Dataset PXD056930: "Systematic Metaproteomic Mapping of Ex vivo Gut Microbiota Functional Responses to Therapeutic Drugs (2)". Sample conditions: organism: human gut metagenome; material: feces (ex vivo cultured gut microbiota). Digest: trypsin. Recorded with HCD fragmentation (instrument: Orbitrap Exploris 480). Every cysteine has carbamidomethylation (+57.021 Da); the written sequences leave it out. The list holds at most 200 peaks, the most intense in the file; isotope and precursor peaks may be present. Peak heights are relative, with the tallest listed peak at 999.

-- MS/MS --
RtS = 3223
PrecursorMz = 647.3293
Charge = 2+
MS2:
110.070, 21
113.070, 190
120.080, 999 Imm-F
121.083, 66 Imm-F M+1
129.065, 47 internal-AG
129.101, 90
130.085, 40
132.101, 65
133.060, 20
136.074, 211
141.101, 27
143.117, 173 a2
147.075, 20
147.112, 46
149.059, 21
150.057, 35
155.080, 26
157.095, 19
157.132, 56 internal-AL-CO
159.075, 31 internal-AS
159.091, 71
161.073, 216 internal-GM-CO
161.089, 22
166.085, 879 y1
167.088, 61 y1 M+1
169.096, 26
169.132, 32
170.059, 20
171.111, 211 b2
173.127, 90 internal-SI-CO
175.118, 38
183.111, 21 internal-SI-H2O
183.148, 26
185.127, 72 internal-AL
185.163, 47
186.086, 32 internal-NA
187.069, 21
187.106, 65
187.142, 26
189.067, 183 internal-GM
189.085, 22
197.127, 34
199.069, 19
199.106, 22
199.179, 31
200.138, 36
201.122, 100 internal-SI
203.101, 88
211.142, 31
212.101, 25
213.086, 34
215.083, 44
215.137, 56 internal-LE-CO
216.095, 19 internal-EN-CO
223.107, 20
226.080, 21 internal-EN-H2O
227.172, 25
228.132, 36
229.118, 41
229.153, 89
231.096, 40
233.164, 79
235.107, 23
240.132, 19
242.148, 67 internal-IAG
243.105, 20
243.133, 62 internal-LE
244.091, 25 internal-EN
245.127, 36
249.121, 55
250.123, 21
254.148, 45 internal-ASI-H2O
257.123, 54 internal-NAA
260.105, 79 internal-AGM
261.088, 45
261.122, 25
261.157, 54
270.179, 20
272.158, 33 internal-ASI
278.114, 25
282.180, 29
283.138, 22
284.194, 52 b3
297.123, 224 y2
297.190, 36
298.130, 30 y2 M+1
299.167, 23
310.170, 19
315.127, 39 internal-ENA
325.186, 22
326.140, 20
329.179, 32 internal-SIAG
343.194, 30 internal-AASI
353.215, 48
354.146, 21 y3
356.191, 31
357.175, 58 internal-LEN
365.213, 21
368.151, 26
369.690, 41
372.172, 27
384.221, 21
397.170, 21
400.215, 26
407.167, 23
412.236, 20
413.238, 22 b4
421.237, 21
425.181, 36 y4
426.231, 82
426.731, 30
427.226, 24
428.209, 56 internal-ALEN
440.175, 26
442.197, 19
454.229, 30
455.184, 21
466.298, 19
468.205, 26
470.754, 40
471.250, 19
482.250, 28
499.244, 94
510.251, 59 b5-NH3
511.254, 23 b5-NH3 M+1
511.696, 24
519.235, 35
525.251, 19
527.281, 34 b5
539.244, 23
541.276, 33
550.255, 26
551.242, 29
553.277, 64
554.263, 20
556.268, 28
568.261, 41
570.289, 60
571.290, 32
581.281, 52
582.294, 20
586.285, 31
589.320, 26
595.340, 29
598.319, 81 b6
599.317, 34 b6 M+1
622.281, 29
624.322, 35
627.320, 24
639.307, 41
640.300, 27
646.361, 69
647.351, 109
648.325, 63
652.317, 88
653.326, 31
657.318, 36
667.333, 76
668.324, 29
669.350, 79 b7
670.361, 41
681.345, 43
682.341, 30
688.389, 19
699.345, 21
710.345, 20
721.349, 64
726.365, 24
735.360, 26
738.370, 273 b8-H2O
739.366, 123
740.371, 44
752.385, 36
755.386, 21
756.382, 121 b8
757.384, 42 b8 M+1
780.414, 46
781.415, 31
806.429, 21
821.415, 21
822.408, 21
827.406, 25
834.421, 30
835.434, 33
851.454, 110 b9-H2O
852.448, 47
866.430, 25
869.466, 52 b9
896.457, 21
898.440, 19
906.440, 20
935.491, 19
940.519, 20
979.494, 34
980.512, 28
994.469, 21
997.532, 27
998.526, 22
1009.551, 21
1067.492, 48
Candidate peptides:
  VALENAASIAGMF (prob. 99%)
Molecular formula: C57H92N14O18S | Monoisotopic mass: 1292.6435 Da | Intensity explained: 48% | Bond coverage: 11 of 12 | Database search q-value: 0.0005 | Measured neutral mass: 1292.644 Da | Order not shown by the fragments: V1-A2